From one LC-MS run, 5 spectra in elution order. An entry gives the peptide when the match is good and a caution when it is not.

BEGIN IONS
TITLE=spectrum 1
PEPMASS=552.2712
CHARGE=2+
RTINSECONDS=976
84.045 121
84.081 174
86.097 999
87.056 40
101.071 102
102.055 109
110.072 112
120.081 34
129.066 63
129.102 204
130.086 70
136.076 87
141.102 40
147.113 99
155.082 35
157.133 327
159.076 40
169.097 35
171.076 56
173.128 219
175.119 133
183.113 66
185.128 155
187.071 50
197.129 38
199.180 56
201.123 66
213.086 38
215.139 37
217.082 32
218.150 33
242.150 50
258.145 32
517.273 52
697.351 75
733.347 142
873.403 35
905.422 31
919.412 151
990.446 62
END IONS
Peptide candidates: {"LAGESES[Formyl]NLR": "fairly confident, 85%"}
Ions assigned: 84.045 E-H2O immonium, 86.097 L/I immonium, 87.056 N immonium, 101.071 internal AG-CO, 102.055 E immonium, 129.066 internal AG, 157.133 a2, 159.076 internal GE-CO, 175.119 y1, 185.128 b2, 187.071 internal GE, 217.082 internal ES, 242.150 b3, 517.273 y4, 733.347 y6, 919.412 y8, 990.446 y9

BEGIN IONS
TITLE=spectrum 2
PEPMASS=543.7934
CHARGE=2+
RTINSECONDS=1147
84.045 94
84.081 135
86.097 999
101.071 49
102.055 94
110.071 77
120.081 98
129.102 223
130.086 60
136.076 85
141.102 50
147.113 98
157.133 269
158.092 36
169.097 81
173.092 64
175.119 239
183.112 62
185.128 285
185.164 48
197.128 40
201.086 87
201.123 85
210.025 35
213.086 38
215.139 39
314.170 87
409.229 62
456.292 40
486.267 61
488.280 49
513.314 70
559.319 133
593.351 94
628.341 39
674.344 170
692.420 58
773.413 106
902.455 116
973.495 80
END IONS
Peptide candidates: {"IAEVDAS[Formyl]VVR": "fairly confident, 85%"}
Ions assigned: 84.045 E-H2O immonium, 86.097 L/I immonium, 102.055 E immonium, 157.133 a2, 158.092 y1-NH3, 173.092 internal AE-CO, 175.119 y1, 185.128 b2, 201.086 internal AE, 314.170 b3, 488.280 y4, 559.319 y5, 674.344 y6, 773.413 y7, 902.455 y8, 973.495 y9

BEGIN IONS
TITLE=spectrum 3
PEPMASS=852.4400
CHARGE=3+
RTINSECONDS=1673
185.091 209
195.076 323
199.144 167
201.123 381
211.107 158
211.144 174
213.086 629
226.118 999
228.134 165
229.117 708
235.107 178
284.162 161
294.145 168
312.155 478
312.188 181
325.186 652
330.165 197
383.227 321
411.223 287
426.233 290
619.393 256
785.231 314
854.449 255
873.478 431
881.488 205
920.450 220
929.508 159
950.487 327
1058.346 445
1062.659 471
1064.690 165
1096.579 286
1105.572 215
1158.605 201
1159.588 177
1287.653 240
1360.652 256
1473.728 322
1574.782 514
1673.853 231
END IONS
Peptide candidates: {"ETVVEVPQVTWED[Carbamidomethyl]IGGLEDVKR": "doubtful, 30%"}
Ions assigned: 213.086 b2-H2O, 228.134 internal IGG, 312.155 b3-H2O, 325.186 internal VPQ, 330.165 b3, 411.223 b4-H2O, 426.233 internal PQVT, 873.478 y8, 1158.605 y10, 1287.653 y11, 1473.728 y12, 1574.782 y13, 1673.853 y14

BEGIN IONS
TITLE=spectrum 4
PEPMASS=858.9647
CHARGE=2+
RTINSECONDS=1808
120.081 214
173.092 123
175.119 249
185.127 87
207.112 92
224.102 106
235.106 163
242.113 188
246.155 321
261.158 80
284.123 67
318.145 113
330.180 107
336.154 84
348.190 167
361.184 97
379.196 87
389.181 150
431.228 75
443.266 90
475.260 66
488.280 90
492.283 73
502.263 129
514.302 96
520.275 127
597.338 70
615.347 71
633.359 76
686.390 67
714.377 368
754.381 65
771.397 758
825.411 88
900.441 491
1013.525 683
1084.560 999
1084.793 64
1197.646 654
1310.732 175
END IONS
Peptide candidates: {"ATSFLLALEPE[Carbamidomethyl]LEAR": "tentative, 50%", "ATSFLLALE[Carbamidomethyl]PELEAR": "doubtful, 20%"}
The peaks do not settle the modification site.
Ions assigned for the first candidate: 120.081 F immonium, 173.092 b2, 175.119 y1, 185.127 internal LA, 207.112 internal SF-CO, 235.106 internal SF, 242.113 b3-H2O, 246.155 y2, 261.158 internal FL, 284.123 internal PE[Carbamidomethyl], 318.145 internal TSF-H2O, 330.180 internal SFL-H2O, 336.154 internal TSF, 348.190 internal SFL, 389.181 b4-H2O, 488.280 y4, 492.283 a5, 502.263 b5-H2O, 520.275 b5, 615.347 b6-H2O, 633.359 b6, 686.390 b7-H2O, 771.397 y6, 900.441 y7, 1013.525 y8, 1084.560 y9, 1197.646 y10, 1310.732 y11

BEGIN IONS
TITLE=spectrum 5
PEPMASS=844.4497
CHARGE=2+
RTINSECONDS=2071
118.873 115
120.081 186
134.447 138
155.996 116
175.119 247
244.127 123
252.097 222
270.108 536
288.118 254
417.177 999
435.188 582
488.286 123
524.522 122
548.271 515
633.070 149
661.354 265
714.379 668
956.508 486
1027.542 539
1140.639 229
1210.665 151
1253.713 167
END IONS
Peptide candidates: {"[Formyl]-ATSFLLALEPELEAR": "fairly confident, 90%"}
Ions assigned: 120.081 F immonium, 175.119 y1, 270.108 b3-H2O, 288.118 b3, 417.177 b4-H2O, 435.188 b4, 488.286 y4, 548.271 b5, 661.354 b6, 714.379 y6, 956.508 y8, 1027.542 y9, 1140.639 y10, 1253.713 y11

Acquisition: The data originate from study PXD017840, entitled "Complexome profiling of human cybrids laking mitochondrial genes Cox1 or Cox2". Taxonomy: Homo sapiens. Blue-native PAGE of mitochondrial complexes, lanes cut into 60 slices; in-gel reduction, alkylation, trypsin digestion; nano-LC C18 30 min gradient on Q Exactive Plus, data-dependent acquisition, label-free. The proteins were cleaved with trypsin. Fragmentation method: HCD.